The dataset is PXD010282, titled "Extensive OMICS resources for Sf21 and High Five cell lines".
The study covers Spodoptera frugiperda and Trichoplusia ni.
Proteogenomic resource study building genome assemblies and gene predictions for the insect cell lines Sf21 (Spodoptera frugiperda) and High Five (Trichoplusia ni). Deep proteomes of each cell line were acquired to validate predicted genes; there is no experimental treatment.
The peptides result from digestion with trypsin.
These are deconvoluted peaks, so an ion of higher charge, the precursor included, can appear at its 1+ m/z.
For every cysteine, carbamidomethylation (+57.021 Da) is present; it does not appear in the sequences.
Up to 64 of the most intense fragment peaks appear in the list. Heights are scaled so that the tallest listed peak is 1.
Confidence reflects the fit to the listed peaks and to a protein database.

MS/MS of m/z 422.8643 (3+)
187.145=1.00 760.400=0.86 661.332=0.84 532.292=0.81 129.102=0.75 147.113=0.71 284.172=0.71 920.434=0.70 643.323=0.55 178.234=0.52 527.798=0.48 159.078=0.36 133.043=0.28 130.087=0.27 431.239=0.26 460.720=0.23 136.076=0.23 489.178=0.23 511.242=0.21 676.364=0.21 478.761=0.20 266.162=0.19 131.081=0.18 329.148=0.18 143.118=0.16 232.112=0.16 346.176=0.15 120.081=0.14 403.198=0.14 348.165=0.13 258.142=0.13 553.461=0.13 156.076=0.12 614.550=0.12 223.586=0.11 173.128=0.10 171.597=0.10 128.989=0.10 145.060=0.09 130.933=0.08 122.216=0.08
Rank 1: TGSTCVETFHK
Confidence: very high
Other contenders: n/a
Precursor mass error: +0.0 ppm
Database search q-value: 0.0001
Taxon: Trichoplusia ni
Measured neutral mass: 1265.571 Da
Peaks accounted for: 760.40 (y6), 661.33 (y5), 532.29 (y4), 129.10 (y1-H2O), 147.11 (y1), 284.17 (y2), 920.43 (y7), 643.32 (y5-H2O), 159.08 (b2), 133.04 (immonium C(cam)), 130.09 (y1-NH3), 431.24 (y3), 460.72 (y7++), 489.18 (b5-H2O), 511.24 (y8++), 266.16 (y2-H2O), 131.08 (a2), 329.15 (b4-H2O), 120.08 (immonium F), 145.06 (internal-GS)